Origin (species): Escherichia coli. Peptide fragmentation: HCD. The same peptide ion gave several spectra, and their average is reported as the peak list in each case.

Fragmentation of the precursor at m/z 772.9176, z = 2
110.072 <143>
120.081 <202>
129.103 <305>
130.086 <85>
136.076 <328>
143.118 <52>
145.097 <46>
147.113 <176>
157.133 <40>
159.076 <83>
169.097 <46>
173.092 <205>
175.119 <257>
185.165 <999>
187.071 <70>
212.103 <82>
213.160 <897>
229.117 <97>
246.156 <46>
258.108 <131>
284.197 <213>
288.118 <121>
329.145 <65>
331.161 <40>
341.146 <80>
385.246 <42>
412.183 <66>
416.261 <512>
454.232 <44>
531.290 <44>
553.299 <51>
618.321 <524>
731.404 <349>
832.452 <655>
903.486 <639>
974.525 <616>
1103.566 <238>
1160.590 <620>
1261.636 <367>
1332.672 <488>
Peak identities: AT-CO internal = 145.10, TG internal = 159.08, AT internal = 173.09, y1 = 175.12, a2 = 185.17, GE internal = 187.07, b2 = 213.16, y2 = 246.16, GEA internal = 258.11, b3 = 284.20, TGE internal = 288.12, GEAA internal = 329.15, b4 = 385.25, y4 = 416.26, y5 = 531.29, b6-H2O = 553.30, y6 = 618.32, y7 = 731.40, y8 = 832.45, y9 = 903.49, y10 = 974.53, y11 = 1103.57, y12 = 1160.59, y13 = 1261.64, y14 = 1332.67
Likeliest peptide: LVATGEAATISDGLAR
Confidence: 99%
Calculated monoisotopic mass: 1543.8206 Da | Intensity explained: 82% | Bonds covered: 13 of 15 | Protein match: Uncharacterized protein YbiB (ybiB, P30177) | Species: Escherichia coli | Order not fixed by the main ion series: L1-V2, G13-L14